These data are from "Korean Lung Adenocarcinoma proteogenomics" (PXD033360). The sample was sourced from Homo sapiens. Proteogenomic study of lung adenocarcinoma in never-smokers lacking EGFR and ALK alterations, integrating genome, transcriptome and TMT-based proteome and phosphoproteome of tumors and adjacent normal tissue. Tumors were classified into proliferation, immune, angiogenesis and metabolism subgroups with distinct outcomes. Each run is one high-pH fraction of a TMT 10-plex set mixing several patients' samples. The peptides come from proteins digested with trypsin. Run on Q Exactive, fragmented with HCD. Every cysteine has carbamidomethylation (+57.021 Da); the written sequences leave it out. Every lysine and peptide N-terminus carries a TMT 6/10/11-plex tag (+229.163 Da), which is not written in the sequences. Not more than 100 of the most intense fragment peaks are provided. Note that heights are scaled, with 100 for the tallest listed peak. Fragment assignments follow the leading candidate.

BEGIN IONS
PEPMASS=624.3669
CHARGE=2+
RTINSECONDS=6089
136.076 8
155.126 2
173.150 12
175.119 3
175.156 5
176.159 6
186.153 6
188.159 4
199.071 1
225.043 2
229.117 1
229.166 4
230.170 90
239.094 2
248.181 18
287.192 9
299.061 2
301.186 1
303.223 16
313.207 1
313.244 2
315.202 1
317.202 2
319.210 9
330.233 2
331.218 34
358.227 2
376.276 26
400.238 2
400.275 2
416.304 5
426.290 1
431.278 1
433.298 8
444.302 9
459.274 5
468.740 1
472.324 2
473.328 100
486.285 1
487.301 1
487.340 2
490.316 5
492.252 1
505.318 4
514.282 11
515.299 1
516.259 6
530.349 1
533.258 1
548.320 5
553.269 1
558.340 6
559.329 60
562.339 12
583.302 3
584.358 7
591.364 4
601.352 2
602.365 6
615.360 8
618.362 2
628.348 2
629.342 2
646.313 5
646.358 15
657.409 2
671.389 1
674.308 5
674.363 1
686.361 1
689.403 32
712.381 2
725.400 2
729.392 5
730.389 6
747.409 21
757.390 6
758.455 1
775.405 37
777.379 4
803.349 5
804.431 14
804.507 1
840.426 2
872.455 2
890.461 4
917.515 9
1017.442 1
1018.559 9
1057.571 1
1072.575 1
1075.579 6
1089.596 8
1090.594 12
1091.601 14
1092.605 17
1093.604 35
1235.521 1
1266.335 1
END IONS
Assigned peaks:
- y1, 376.28
- y2, 473.33
- y3, 602.37
- y4, 689.40
- y5, 804.43
- y6, 917.52
- b1, 331.22
- b2, 444.30
- b3, 559.33
- b4, 646.36
- b5, 775.41
- b6, 872.46
- y3-H2O, 584.36
- y4-H2O, 671.39
- b2-H2O, 426.29
- b4-H2O, 628.35
- b5-H2O, 757.39
- a1, 303.22
- a2, 416.30
- a4, 618.36
- a5, 747.41
- precursor-H2O^2+, 615.36
- LD internal, 229.12
- whole tag, 230.17
Candidates: {"TLDSEPK": 0.99}
PTMs: only the fixed ones
Calculated monoisotopic mass: 1246.7175 Da
Precursor mass error: +1.4 ppm
Intensity explained: 59%
Bonds covered: 6 of 6
From protein: Glutamine synthetase (GLUL, P15104)
Precursor neutral mass: 1246.719 Da
Order not fixed by the main ion series: none
Likely interfering peptide: GATVVTGGK [z=2] - b2 358.23, y2 433.30, b3 459.27, y3 490.32, y4 591.36, b5 657.41, b6 758.46